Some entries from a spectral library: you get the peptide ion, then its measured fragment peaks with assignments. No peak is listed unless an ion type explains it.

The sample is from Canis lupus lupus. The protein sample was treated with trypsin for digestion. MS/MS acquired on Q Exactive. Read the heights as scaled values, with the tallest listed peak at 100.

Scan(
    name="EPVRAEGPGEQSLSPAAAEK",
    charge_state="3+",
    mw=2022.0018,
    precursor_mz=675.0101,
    peak_list=[
    (147.1127, 11, "y1"),
    (155.0814, 10, "GP internal"),
    (169.0965, 8, "PA internal"),
    (173.1283, 19, "SL-CO internal"),
    (198.0869, 8, "QS-H2O internal"),
    (201.1231, 15, "SL internal"),
    (212.1023, 11, "GPG internal"),
    (216.0973, 9, "QS internal"),
    (240.1338, 13, "PAA internal"),
    (256.1288, 7, "SPA internal"),
    (276.1547, 7, "y2"),
    (284.1259, 13, "EGP internal"),
    (293.6628, 13, "y6²⁺"),
    (311.1726, 10, "PAAA internal"),
    (327.1659, 9, "SPAA internal"),
    (337.1800, 7, "y7²⁺"),
    (341.1447, 15, "EGPG internal"),
    (347.1921, 20, "y3"),
    (412.1813, 9, "PGEQ internal"),
    (418.2297, 15, "y4"),
    (440.2135, 12, "PAAAE internal"),
    (464.2610, 9, "b4-H2O"),
    (489.2667, 9, "y5"),
    (492.2592, 11, "y10-H2O²⁺"),
    (535.3007, 16, "b5-H2O"),
    (586.3189, 87, "y6"),
    (610.2889, 14, "b12-H2O²⁺"),
    (655.3397, 6, "y7-H2O"),
    (664.3406, 60, "b6-H2O"),
    (673.3505, 100, "y7"),
    (682.3549, 11, "b6"),
    (721.3621, 89, "b7-H2O"),
    (739.3752, 18, "b7"),
    (786.4376, 38, "y8"),
    (873.4664, 72, "y9"),
    (875.4388, 42, "b9-H2O"),
    (893.4468, 15, "b9"),
    (984.4950, 19, "y10-NH3"),
    (994.4944, 9, "a10"),
    (1001.5234, 17, "y10"),
    (1004.4803, 47, "b10-H2O"),
    (1022.4886, 36, "b10"),
    (1150.5553, 7, "b11"),
    (1219.5720, 18, "b12-H2O")
]
)
Estimated confidence: near certain